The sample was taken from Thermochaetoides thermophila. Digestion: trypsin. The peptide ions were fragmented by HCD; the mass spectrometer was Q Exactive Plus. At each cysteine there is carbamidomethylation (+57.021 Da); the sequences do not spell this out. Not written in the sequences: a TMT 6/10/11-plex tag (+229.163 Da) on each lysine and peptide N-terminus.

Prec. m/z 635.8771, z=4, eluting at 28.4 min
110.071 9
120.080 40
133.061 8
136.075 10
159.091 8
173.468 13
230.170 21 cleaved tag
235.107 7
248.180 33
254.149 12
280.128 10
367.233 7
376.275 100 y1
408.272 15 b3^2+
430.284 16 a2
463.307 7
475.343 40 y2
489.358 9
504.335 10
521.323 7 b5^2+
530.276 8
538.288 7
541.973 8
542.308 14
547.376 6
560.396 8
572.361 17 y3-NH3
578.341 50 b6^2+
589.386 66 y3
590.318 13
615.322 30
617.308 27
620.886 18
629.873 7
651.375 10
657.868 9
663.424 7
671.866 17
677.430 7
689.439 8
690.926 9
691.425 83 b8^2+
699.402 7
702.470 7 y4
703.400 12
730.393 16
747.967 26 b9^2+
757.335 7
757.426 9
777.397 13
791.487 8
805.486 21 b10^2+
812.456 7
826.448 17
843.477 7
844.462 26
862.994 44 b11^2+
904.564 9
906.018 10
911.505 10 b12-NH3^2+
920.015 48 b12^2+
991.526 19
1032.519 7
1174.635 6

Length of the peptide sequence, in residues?
It has 16 residues.

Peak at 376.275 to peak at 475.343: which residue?
Here the gap is 99.068, a match for valine (V) with its residue mass of 99.068.

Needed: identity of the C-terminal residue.
Lysine, symbol K.

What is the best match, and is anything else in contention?
  DLKPENLLLDDNLNVK, very strong, 99%